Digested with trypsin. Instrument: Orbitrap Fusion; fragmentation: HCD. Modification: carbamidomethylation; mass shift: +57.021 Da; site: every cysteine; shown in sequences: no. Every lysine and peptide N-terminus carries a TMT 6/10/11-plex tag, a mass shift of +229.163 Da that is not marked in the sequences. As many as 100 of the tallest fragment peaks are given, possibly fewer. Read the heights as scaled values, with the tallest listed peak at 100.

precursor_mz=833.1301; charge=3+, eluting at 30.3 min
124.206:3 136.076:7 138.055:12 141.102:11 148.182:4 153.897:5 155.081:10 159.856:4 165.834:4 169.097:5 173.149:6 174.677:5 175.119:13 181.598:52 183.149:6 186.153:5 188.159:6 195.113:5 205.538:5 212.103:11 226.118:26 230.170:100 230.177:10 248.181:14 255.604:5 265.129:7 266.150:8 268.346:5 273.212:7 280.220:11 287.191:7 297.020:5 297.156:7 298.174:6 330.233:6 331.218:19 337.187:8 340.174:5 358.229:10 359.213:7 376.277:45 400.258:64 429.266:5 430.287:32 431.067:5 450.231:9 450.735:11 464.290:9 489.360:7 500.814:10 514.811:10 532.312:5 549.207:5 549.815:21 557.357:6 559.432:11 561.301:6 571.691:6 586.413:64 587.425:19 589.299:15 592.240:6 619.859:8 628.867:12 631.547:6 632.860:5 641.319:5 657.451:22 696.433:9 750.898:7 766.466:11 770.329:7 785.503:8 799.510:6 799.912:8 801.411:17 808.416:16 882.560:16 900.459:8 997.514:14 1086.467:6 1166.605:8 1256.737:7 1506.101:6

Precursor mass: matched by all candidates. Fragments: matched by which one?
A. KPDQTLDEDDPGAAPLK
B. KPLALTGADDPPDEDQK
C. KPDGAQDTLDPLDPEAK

Answer: A
Matched b and y ions: 15 for A, 3 for B and 5 for C.

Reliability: 0.99
Annotation: int(PGA) 226.118 | cleaved tag 230.170 | int(PGAA) 297.156 | y(1) 376.277 | b(3)²⁺ 400.258 | b(4)²⁺ 464.290 | y(2) 489.360 | b(5)²⁺ 514.811 | a(1) 559.432 | y(3) 586.413 | b(1) 587.425 | b(7)-H2O²⁺ 619.859 | b(7)²⁺ 628.867 | y(4) 657.451 | b(9)²⁺ 750.898 | y(6) 785.503 | b(3) 799.510 | b(10)²⁺ 808.416 | y(7) 882.560 | b(7) 1256.737